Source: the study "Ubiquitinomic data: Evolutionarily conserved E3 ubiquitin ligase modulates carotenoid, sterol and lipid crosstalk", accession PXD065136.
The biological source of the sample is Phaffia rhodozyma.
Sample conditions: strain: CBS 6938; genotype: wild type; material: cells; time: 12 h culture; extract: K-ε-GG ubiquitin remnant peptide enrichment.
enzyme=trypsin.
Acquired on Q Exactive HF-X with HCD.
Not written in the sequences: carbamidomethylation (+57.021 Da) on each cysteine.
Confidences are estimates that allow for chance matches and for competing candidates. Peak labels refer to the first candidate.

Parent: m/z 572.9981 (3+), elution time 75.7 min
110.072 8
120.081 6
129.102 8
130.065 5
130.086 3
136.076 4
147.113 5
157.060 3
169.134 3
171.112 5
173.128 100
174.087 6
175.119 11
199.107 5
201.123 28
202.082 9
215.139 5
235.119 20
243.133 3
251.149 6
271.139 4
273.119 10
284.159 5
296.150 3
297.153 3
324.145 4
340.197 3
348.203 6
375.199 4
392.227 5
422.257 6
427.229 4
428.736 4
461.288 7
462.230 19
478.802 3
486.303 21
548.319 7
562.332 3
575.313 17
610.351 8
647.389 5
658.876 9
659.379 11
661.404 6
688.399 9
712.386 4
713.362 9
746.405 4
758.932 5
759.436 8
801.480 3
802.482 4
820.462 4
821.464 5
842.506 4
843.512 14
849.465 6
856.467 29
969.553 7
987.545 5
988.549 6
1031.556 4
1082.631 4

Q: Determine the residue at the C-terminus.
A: Lysine (K)

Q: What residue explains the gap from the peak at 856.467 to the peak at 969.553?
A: It works out to 113.086, which fits leucine or isoleucine (L/I) (residue mass 113.084).

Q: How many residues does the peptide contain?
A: Number of residues: 14.

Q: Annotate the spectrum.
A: 147.113 = y(1); 486.303 = y(3); 856.467 = y(6); 428.736 = y(6)++; 969.553 = y(7); 1082.631 = y(8); 610.351 = y(9)++; 658.876 = y(10)++; 758.932 = y(12)++; 201.123 = b(2); 129.102 = y(1)-H2O; 130.086 = y(1)-NH3; 843.512 = b(8)-H2O; 422.257 = b(8)-H2O++; 173.128 = a(2); 171.112 = int TP-CO; 199.107 = int TP; 235.119 = int PH; 251.149 = int HL; 340.197 = int PK(+114.04); 348.203 = int PHL; 427.229 = int SPK(+114.04); 461.288 = int PHLL; 110.072 = immonium H; 659.379 = y(10)++ isotope; 759.436 = y(12)++ isotope

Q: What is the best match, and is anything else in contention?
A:
1. SIVTPHLLPWSPK(+114.04)K (very high)

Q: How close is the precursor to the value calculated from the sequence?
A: The mass error is +0.1 ppm, as the calculated m/z is 572.9980.

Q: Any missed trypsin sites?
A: None were missed.

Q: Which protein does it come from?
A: Mitochondrial substrate/solute carrier (A0A0F7SQU8), residues 127 to 140.